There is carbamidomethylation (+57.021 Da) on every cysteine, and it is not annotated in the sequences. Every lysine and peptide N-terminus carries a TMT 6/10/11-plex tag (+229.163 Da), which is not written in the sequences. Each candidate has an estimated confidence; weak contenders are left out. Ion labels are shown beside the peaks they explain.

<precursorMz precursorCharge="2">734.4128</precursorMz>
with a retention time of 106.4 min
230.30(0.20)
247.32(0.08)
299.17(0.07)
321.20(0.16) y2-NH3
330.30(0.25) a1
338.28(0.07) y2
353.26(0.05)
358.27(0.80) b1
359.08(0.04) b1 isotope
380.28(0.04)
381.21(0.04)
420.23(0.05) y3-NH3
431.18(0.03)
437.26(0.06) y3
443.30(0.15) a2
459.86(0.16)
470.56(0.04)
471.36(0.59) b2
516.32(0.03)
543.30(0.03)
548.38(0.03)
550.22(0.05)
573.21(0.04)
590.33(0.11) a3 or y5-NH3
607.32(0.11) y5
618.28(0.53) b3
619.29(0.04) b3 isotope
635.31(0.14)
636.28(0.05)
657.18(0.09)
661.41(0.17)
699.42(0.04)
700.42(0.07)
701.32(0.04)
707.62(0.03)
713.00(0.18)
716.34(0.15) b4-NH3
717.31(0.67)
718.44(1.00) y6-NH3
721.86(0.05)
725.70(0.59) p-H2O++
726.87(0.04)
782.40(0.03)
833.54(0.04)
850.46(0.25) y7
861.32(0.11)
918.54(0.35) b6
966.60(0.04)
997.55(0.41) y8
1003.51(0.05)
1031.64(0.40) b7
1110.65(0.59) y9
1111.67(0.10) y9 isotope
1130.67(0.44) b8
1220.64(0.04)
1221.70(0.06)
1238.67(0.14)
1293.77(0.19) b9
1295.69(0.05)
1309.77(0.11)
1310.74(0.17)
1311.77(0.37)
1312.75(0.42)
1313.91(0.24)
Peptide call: QLFDQGLVYR (0.99)
Calculated monoisotopic mass: 1466.8085 Da | Mass error: +1.8 ppm | Cleavages seen: 8 of 9 | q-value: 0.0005 | From protein: isoleucine--tRNA ligase (PAPYR_809, A0ABQ8UWE3)

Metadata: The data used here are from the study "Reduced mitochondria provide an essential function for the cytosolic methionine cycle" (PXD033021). The sample material stems from Paratrimastix pyriformis. Sample details: material: cells; tmt channels: differential centrifugation subcellular fractions (LOPIT). Proteolysis was carried out with trypsin. The instrument in this experiment was Orbitrap Fusion; ions were fragmented by CID. Low-resolution MS/MS; allow 0.5 m/z on fragment masses.